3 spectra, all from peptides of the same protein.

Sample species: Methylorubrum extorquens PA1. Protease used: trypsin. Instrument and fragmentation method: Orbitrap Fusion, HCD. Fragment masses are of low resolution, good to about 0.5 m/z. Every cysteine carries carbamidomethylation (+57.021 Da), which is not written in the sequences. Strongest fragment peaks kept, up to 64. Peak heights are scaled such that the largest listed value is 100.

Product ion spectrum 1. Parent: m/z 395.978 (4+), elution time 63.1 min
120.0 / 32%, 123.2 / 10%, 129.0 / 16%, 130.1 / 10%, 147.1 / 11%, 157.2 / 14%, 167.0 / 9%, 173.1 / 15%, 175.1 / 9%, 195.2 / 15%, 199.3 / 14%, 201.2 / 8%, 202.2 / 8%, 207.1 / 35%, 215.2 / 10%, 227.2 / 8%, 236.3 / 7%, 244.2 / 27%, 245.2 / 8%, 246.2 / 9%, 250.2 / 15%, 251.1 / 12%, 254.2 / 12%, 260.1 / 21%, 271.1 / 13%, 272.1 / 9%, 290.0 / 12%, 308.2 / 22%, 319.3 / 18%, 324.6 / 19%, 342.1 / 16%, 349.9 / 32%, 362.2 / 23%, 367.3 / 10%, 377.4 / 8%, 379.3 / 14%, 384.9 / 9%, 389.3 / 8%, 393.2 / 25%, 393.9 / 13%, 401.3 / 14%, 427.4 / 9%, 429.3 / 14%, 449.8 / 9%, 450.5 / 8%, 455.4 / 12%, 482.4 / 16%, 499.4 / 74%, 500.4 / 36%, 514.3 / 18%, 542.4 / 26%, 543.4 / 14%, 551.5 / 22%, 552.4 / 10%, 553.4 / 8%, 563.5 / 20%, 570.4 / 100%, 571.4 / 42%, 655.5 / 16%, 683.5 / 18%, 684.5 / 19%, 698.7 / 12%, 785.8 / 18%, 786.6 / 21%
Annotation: [(147.1, "y1"), (244.2, "y2"), (551.5, "y5"), (349.9, "y6^2"), (449.8, "y8^2"), (499.4, "b4"), (570.4, "b5"), (683.5, "b6"), (227.2, "y2-NH3"), (254.2, "b2-NH3"), (367.3, "b3-NH3"), (482.4, "b4-NH3"), (120.0, "F immonium"), (571.4, "b5 M+1")]
Peptide: NRLDAIISFGHLPK, very high, 99%

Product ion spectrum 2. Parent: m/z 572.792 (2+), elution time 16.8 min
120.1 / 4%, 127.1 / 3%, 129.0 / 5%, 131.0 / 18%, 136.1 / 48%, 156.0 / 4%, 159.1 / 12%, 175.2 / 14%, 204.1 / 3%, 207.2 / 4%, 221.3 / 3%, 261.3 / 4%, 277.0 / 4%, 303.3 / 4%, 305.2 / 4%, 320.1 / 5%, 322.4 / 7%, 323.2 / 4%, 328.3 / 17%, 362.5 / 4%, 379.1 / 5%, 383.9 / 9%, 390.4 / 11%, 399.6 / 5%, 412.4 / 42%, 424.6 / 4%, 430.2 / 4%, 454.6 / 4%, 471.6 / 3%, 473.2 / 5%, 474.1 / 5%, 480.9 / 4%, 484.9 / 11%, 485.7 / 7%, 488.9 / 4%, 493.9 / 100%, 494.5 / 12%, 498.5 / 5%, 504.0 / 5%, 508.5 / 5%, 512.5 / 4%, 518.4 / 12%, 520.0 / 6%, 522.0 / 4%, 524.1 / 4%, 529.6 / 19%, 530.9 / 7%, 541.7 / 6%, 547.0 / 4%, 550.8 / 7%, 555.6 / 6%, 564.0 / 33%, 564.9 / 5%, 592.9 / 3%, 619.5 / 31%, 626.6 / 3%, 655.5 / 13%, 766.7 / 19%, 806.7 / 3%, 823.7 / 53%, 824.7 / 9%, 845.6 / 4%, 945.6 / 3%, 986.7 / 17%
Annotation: [(175.2, "y1"), (303.3, "y2"), (390.4, "y3"), (518.4, "y4"), (619.5, "y5"), (766.7, "y6"), (383.9, "y6^2"), (823.7, "y7"), (412.4, "y7^2"), (986.7, "y8"), (493.9, "y8^2"), (529.6, "y9^2"), (159.1, "b2"), (322.4, "b3"), (484.9, "y8-H2O^2"), (508.5, "b5-H2O"), (131.0, "a2"), (564.0, "parent-H2O^2"), (120.1, "F immonium"), (136.1, "Y immonium"), (824.7, "y7 M+1")]
Peptide: SAYGFTQSKR, very high, 99%

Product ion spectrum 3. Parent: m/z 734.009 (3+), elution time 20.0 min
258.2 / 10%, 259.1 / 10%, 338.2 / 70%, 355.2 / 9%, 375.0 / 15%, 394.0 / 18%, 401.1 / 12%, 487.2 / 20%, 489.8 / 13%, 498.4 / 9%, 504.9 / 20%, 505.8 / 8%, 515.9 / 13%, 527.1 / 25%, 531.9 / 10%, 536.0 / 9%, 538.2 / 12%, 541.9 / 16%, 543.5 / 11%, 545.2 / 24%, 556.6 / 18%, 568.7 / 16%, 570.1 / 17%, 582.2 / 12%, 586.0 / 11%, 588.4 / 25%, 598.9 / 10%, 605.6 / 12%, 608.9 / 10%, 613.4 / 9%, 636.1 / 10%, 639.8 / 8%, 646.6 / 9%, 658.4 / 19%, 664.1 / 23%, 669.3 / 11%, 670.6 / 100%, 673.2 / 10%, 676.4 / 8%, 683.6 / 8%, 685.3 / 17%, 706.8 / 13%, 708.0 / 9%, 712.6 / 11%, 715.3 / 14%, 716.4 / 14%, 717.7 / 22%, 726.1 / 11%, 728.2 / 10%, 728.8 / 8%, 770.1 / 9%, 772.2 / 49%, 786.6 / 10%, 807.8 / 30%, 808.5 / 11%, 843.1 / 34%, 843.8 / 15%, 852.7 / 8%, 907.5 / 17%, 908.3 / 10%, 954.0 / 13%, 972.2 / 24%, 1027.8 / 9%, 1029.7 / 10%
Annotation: [(586.0, "y11^2"), (664.1, "y12^2"), (772.2, "y14^2"), (807.8, "y15^2"), (843.1, "y16^2"), (907.5, "y17^2"), (972.2, "y18^2"), (258.2, "b3"), (658.4, "b7"), (515.9, "b10^2")]
Peptide: GAEEEAASERPGGEETEARPK, very high, 99%

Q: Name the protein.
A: ATP-dependent Clp protease ATP-binding subunit ClpA (clpA, A0A1S1P5W2).

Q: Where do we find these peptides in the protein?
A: GAEEEAASERPGGEETEARPK (157-177), SAYGFTQSKR (629-638), NRLDAIISFGHLPK (656-669).

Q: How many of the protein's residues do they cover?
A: Coverage by residue: 45 of 827 (5%).